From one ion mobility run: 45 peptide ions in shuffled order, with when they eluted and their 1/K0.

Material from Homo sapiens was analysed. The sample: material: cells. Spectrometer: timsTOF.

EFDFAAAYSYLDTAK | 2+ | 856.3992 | 77.7 min | 1.127
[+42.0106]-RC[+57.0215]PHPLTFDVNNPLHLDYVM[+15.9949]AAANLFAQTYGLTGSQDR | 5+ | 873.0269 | 80.8 min | 1.034
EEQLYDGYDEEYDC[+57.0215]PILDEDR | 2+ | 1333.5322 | 59.6 min | 1.306
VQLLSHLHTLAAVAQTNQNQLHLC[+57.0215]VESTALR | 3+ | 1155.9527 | 64.3 min | 1.239
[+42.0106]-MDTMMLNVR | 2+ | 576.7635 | 70.4 min | 0.920
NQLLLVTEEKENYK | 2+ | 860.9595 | 36.4 min | 1.142
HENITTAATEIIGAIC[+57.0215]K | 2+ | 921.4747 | 68.6 min | 1.136
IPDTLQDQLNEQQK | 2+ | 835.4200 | 34.1 min | 1.074
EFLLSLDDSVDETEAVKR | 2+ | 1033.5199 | 61.6 min | 1.243
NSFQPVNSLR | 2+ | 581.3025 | 30.1 min | 0.900
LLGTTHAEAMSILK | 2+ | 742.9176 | 43.3 min | 1.062
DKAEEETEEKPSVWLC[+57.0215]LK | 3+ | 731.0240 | 46.6 min | 0.939
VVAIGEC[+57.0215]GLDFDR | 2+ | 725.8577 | 53.1 min | 0.992
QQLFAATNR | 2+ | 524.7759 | 22.9 min | 0.879
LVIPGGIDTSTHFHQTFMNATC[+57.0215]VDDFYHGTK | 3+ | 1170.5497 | 64.3 min | 1.244
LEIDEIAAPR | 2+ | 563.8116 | 44.7 min | 0.910
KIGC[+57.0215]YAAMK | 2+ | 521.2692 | 12.1 min | 0.871
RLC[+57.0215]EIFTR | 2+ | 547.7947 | 27.1 min | 0.901
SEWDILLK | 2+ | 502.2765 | 64.1 min | 0.852
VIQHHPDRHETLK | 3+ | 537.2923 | 6.5 min | 0.834
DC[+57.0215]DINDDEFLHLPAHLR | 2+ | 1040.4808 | 57.0 min | 1.188
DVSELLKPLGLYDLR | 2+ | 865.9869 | 82.4 min | 1.141
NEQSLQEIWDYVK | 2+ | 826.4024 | 72.8 min | 1.067
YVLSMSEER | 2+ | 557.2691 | 30.5 min | 0.891
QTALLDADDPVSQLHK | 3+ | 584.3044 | 43.3 min | 0.875
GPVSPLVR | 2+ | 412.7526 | 24.6 min | 0.792
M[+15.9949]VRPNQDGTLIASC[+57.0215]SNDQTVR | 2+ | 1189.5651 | 23.4 min | 1.257
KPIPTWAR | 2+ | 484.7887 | 19.1 min | 0.820
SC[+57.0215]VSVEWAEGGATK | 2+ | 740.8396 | 35.1 min | 0.975
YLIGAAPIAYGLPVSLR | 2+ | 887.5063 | 82.1 min | 1.133
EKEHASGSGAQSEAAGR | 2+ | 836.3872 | 5.5 min | 1.032
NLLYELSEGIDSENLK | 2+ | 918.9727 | 76.1 min | 1.156
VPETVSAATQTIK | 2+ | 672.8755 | 29.4 min | 0.966
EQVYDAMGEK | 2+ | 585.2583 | 19.7 min | 0.900
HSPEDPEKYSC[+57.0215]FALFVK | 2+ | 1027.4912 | 51.9 min | 1.214
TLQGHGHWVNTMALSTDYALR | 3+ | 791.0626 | 48.0 min | 1.007
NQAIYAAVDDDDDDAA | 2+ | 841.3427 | 39.5 min | 1.052
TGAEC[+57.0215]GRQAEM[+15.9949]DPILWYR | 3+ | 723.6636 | 65.2 min | 0.961
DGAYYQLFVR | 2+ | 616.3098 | 61.1 min | 0.913
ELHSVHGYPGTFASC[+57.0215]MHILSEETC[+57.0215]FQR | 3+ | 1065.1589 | 57.1 min | 1.092
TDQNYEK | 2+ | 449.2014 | 6.6 min | 0.805
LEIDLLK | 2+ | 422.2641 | 55.6 min | 0.797
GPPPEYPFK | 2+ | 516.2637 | 31.7 min | 0.851
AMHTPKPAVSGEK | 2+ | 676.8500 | 7.5 min | 0.985
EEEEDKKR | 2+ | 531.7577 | 1.0 min | 0.839